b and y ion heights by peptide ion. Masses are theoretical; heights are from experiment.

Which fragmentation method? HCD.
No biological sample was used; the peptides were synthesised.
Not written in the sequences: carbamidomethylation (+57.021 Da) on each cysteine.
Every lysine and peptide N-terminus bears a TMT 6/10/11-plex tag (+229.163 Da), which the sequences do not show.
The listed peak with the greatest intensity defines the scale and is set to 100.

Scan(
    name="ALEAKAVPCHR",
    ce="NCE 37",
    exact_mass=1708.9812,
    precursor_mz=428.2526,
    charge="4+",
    masses=np.array([486.318, 569.261, 521.837, 543.334, 175.119, 414.291, 472.209, 285.134, 301.207, 312.178, 571.371, 614.371, 548.816, 668.330, 584.335, 739.367]),
    heights=np.array([100, 64, 46, 27, 21, 14, 11, 8, 8, 6, 4, 4, 2, 2, 1, 1]),
    label=["b5 2+", "y4", "b6 2+", "b3", "y1", "b2", "y3", "y4 2+", "b1", "y2", "b7 2+", "b4", "y7 2+", "y5", "y8 2+", "y6"]
)

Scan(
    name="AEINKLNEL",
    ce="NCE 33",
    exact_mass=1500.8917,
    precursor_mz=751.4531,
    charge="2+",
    masses=np.array([685.906, 621.385, 564.363, 507.821, 430.250, 301.207, 543.334, 959.572, 1201.699, 1072.656, 657.377, 845.529]),
    heights=np.array([100, 48, 45, 28, 22, 16, 15, 15, 14, 11, 8, 8]),
    label=["b8 2+", "b7 2+", "b6 2+", "b5 2+", "b2", "b1", "b3", "y6", "y8", "y7", "b4", "y5"]
)

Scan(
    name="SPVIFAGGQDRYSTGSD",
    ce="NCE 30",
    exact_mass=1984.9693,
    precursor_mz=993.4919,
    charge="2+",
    masses=np.array([317.202, 626.407, 785.342, 513.323, 1669.782, 926.973, 1360.576, 773.476, 844.513, 1142.471, 1213.508, 1201.641, 679.375, 1473.661, 804.423, 835.394, 854.946, 883.457, 901.534, 760.907, 1085.449, 379.146, 900.369, 958.556, 221.077, 278.098, 414.255, 629.241, 1086.615, 1572.729, 466.178]),
    heights=np.array([100, 40, 37, 33, 29, 26, 26, 24, 20, 20, 18, 17, 14, 11, 9, 8, 7, 7, 6, 5, 5, 3, 3, 3, 2, 2, 2, 2, 2, 2, 1]),
    label=["b1", "b4", "y7", "b3", "y16", "b16 2+", "y13", "b5", "b6", "y11", "y12", "b10", "b11 2+", "y14", "b13 2+", "y16 2+", "b14 2+", "b15 2+", "b7", "b12 2+", "y10", "y4", "y8", "b8", "y2", "y3", "b2", "y6", "b9", "y15", "y5"]
)

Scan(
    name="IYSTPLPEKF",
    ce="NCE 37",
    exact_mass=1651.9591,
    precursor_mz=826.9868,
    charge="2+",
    masses=np.array([749.440, 343.254, 959.576, 694.397, 593.350, 506.318, 523.344, 904.534, 1310.719, 1147.656, 744.447, 1060.624, 862.524, 1130.630, 652.387, 791.450]),
    heights=np.array([100, 51, 45, 35, 32, 30, 26, 20, 15, 12, 9, 8, 6, 5, 3, 1]),
    label=["y4", "b1", "y6", "b4", "b3", "b2", "y2", "b6", "y9", "y8", "b9 2+", "y7", "y5", "b8", "y3", "b5"]
)

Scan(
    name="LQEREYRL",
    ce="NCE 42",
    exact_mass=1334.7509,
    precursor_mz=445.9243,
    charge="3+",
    masses=np.array([343.254, 471.313, 451.266, 378.732, 580.309, 600.355, 524.785, 443.253, 497.259, 132.102, 288.203, 368.709, 433.230]),
    heights=np.array([100, 52, 48, 41, 33, 30, 26, 24, 22, 13, 13, 9, 3]),
    label=["b1", "b2", "y3", "b4 2+", "y4", "b3", "b6 2+", "b5 2+", "y7 2+", "y1", "y2", "y5 2+", "y6 2+"]
)